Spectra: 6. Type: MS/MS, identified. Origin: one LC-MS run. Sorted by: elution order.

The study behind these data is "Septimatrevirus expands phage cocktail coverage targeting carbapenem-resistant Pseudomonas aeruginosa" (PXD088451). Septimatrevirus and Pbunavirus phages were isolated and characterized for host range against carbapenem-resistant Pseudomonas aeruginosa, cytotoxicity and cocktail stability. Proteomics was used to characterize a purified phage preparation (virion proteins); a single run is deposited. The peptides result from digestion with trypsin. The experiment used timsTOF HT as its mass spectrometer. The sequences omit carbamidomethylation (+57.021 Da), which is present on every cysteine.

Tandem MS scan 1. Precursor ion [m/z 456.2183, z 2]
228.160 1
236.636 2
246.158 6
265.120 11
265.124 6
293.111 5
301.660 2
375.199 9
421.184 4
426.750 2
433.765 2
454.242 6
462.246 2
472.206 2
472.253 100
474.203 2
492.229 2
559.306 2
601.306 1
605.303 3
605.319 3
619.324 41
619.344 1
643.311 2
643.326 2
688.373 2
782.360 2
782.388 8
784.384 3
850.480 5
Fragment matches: 246.16 = y_2, 265.12 = a_2, 293.11 = b_2, 375.20 = y_3, 454.24 = y_4-H2O, 472.25 = y_4, 601.31 = y_5-H2O, 619.32 = y_5, 782.39 = y_6
Leading candidate: EYFPEAR - confident, 99%
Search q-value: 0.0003 | Stretches of unproven order: A6-R7

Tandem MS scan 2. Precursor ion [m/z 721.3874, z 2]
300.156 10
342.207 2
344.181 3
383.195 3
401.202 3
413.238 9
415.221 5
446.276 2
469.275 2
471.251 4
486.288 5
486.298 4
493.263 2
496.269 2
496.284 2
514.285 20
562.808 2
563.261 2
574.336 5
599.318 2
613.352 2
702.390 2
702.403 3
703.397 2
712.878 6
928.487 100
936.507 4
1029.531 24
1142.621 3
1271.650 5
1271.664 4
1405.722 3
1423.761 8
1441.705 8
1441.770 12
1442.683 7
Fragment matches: 300.16 = b_3, 344.18 = ELT internal, 413.24 = b_4, 446.28 = y_4, 496.28 = b_5-H2O, 514.29 = b_5, 562.81 = y_10-H2O(2+), 574.34 = y_5, 702.39 = y_6, 712.88 = p-NH3(2+), 928.49 = y_8, 1029.53 = y_9, 1142.62 = y_10, 1271.66 = y_11, 1441.77 = p
Leading candidate: AVELTPEQQATVR - confident, 99%
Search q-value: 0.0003 | Stretches of unproven order: A1-V2, P6-E7, A10-R13

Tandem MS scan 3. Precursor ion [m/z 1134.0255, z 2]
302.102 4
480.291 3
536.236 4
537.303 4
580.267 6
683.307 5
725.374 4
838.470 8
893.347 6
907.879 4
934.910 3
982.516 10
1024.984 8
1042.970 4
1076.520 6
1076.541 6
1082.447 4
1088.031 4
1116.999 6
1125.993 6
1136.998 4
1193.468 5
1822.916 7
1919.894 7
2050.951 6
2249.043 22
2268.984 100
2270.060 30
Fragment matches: 480.29 = y_4, 537.30 = y_5, 725.37 = y_7, 838.47 = y_8, 982.52 = y_10, 1024.98 = y_20(2+), 1919.89 = y_19
Leading candidate: FAENDGSQSFTTGSLSTGAVYK - probable, 90%
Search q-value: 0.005 | Stretches of unproven order: F1-A2, N4-T12, G13-S14, S16-T17, A19-K22

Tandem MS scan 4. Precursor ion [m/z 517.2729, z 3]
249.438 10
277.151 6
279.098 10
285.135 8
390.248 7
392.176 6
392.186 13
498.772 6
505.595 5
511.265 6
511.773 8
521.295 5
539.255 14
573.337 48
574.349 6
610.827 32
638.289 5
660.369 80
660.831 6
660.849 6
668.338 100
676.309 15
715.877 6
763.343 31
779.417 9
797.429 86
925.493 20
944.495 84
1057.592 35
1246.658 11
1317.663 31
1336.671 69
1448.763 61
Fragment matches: 279.10 = DY internal, 285.14 = FH internal, 511.27 = p-H2O(3+), 539.26 = DYLF internal, 573.34 = y_5, 610.83 = y_10(2+), 660.37 = y_6, 668.34 = y_11(2+), 715.88 = y_12-H2O(2+), 779.42 = y_7-H2O, 797.43 = y_7, 944.50 = y_8, 1057.59 = y_9, 1317.66 = y_11-H2O, 1448.76 = y_12
Leading candidate: TLDYLFHSPSLTR - confident, 99%
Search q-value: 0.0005 | Stretches of unproven order: P9-R13

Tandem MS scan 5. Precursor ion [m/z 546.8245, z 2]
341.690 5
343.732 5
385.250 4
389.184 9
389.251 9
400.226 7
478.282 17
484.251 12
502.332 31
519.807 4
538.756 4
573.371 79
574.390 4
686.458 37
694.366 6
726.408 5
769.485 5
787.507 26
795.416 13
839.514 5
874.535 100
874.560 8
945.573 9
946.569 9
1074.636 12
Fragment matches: 343.73 = y_6(2+), 385.25 = y_7-H2O(2+), 389.18 = b_4-H2O, 389.25 = y_3, 502.33 = y_4, 573.37 = y_5, 686.46 = y_6, 769.49 = y_7-H2O, 787.51 = y_7, 874.54 = y_8, 945.57 = y_9, 946.57 = y_9 13C
Leading candidate: FASTLAILTR - confident, 99%
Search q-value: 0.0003 | Stretches of unproven order: L8-R10

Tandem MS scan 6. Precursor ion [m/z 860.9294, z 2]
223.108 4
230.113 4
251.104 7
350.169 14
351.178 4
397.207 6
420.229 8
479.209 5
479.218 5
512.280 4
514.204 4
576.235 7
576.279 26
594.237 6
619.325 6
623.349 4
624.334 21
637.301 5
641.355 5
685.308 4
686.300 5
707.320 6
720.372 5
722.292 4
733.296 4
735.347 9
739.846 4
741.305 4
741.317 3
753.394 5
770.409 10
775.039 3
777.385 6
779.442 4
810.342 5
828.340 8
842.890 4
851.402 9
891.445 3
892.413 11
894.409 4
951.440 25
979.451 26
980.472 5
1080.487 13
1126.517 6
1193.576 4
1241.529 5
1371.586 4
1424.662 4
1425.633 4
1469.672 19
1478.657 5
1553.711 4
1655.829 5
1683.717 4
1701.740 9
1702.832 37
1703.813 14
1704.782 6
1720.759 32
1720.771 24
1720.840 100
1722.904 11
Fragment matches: 230.11 = b_2, 397.21 = b_4-NH3, 512.28 = y_5-CH4SO, 576.28 = y_5, 623.35 = b_6-H2O, 624.33 = b_6-NH3, 641.36 = b_6, 707.32 = y_6, 770.41 = b_7, 951.44 = y_8, 1080.49 = y_9, 1193.58 = y_10, 1720.84 = p
Leading candidate: QTIANLEPFMPQGM(ox)K - probable, 90%
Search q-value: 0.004 | Stretches of unproven order: Q1-T2, I3-N5, P8-F9, P11-K15
Probable second peptide in the scan: SYVEDFSNGTAGALCK [z=2] - 251.10 = b_2, 350.17 = b_3, 420.23 = y_3, 479.21 = b_4, 594.24 = b_5, 619.33 = y_6, 720.37 = y_7, 741.31 = b_6, 777.39 = y_8, 828.34 = b_7